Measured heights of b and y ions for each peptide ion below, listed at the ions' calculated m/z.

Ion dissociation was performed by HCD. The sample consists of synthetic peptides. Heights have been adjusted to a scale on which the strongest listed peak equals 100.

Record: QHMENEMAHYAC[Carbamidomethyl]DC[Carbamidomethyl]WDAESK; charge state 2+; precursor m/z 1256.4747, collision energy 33
147.1128[35] = y1
234.1448[95] = y2
363.1874[33] = y3
434.2245[100] = y4
549.2515[78] = y5
735.3308[39] = y6
895.3615[29] = y7
1241.4562[44] = y10
1404.5195[32] = y11
1541.5784[45] = y12

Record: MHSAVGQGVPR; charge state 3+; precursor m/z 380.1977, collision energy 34
136.5895[4] = y2²⁺
175.1190[43] = y1
269.1067[35] = b2
272.1717[55] = y2
356.1387[19] = b3
427.1758[14] = b4
428.2616[60] = y4
434.2107[100] = b9²⁺
526.2442[6] = b5
556.3202[12] = y5
613.3416[11] = y6

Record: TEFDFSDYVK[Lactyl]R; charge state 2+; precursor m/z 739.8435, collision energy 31
175.1190[28] = y1
231.0975[100] = b2
375.2350[15] = y2
378.1660[7] = b3
474.3035[11] = y3
493.1929[5] = b4
493.7507[1] = y7²⁺
551.2642[1] = y8²⁺
637.3668[29] = y4
727.2933[2] = b6
752.3937[22] = y5
839.4258[52] = y6
842.3203[1] = b7
986.4942[41] = y7
1101.5211[32] = y8
1248.5895[34] = y9
1377.6321[1] = y10

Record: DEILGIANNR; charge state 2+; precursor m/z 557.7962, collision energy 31
175.1190[24] = y1
245.0768[100] = b2
289.1619[2] = y2
358.1609[33] = b3
379.2194[2] = y7²⁺
403.2048[7] = y3
471.2449[4] = b4
474.2419[31] = y4
528.2664[8] = b5
587.3260[13] = y5
644.3475[84] = y6
757.4315[49] = y7
826.4305[1] = b8
870.5156[10] = y8
999.5582[1] = y9

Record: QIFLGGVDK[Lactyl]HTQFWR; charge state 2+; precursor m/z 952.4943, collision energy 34
175.1190[21] = y1
242.1499[43] = b2
361.1983[11] = y2
389.2183[33] = b3
508.2667[15] = y3
537.7776[6] = y7²⁺
595.2911[5] = y8²⁺
616.3453[2] = b6
636.3253[16] = y4
673.3360[5] = y10²⁺
701.8467[15] = y11²⁺
715.4138[2] = b7
737.3729[31] = y5
758.3888[11] = y12²⁺
831.9230[12] = y13²⁺
874.4318[32] = y6
888.4650[3] = y14²⁺
1030.5568[2] = b9
1074.5480[51] = y7
1189.5748[36] = y8
1288.6433[10] = y9
1345.6648[23] = y10
1402.6863[100] = y11
1515.7703[39] = y12
1662.8387[36] = y13

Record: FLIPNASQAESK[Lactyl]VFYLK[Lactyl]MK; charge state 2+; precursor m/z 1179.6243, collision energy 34
147.1128[17] = y1
261.1598[100] = b2
278.1533[30] = y2
374.2438[3] = b3
478.2694[70] = y3
591.3535[46] = y4
656.3766[4] = b6
754.4167[36] = y5
901.4852[56] = y6
993.0060[12] = y16²⁺
1000.5536[28] = y7
1158.5790[3] = b11
1200.6697[18] = y8
1287.7018[94] = y9
1416.7443[92] = y10
1487.7814[29] = y11
1615.8400[11] = y12
1702.8721[16] = y13
1773.9092[6] = y14
1887.9520[4] = y15
1985.0049[12] = y16

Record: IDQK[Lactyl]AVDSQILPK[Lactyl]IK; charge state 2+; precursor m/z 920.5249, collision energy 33
147.1128[28] = y1
229.1183[9] = b2
260.1969[12] = y2
357.1768[17] = b3
460.3130[8] = y3
557.2930[11] = b4
557.3657[100] = y4
628.3301[10] = b5
670.4498[16] = y5
727.3985[5] = b6
998.6245[4] = y8

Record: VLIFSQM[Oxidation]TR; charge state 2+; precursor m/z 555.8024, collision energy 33
175.1190[20] = y1
213.1598[85] = b2
276.1339[1] = y4²⁺
276.1666[5] = y2
319.6500[2] = y5²⁺
326.2438[9] = b3
393.1842[6] = y6²⁺
423.2020[5] = y3
551.2606[9] = y4
638.2927[60] = y5
785.3610[100] = y6
835.4382[26] = b7
898.4451[49] = y7
1011.5292[6] = y8

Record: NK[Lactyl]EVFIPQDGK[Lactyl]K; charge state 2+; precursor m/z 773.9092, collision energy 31
147.1128[5] = y1
315.1663[60] = b2
347.2289[3] = y2
372.6980[2] = y6²⁺
404.2504[12] = y3
429.2400[4] = y7²⁺
444.2089[35] = b3
519.2773[8] = y4
543.2773[15] = b4
572.2877[1] = b9²⁺
616.8297[1] = y10²⁺
647.3359[1] = y5
690.3457[5] = b5
716.8878[1] = y11²⁺
744.3887[100] = y6
803.4298[2] = b6
857.4727[14] = y7
900.4825[1] = b7
1004.5411[20] = y8
1103.6095[14] = y9
1232.6521[14] = y10
1432.7682[1] = y11

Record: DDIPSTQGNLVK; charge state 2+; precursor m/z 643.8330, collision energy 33
147.1128[30] = y1
231.0612[19] = b2
246.1812[5] = y2
344.1452[4] = b3
472.2640[45] = y9²⁺
530.3297[11] = y5
759.4359[20] = y7
846.4680[35] = y8
943.5208[100] = y9